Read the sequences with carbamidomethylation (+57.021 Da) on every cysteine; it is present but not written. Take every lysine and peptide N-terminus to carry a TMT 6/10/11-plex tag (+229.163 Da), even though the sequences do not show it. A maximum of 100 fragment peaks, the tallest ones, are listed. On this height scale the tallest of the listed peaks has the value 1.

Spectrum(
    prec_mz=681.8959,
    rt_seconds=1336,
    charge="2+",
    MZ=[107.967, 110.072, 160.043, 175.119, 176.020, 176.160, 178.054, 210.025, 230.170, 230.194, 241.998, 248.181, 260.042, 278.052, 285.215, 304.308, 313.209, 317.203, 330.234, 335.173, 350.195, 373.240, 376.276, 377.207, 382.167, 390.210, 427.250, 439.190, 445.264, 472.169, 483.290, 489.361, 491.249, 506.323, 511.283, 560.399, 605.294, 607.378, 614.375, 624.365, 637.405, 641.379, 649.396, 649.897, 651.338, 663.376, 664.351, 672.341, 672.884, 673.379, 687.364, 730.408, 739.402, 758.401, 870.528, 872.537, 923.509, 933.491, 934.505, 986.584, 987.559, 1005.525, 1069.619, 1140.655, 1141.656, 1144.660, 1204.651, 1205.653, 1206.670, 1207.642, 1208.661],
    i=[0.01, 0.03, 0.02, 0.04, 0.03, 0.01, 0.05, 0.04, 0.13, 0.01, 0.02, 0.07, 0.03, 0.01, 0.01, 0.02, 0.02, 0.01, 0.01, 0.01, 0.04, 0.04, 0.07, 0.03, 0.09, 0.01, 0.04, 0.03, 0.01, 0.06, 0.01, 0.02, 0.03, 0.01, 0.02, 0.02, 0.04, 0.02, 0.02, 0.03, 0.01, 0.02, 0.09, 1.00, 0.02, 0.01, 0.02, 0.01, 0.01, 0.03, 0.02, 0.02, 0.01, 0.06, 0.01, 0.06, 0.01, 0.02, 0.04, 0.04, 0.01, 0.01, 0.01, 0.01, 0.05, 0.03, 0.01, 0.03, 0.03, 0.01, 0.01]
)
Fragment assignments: 376.276 is y1; 489.361 is y2; 560.399 is y3; 872.537 is y6; 986.584 is y7; 377.207 is b1; 491.249 is b2; 427.250 is b2-64; 649.897 is p-64^2; 672.884 is p-18^2; 673.379 is p-17^2; 230.170 is cleaved tag
What it could be: {"M(+15.99)NPSQALK": 0.90}
Modifications: oxidation on M1
Chemical formula: C53[13C]8H105N13[15N]2O17S
Monoisotopic mass: 1361.7743 Da
Mass error: +2.2 ppm
Matched intensity: 50%
Order not fixed by the main ion series: P3-Q5

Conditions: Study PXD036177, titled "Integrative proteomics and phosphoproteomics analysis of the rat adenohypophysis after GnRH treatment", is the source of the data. The sample was taken from Rattus norvegicus. Sample conditions: material: adenohypophysis; multiplexed conditions: negative control and GnRH (gonadorelin) treated. The enzyme used for digestion was trypsin. Spectra were acquired by HCD fragmentation; the instrument was Q Exactive HF.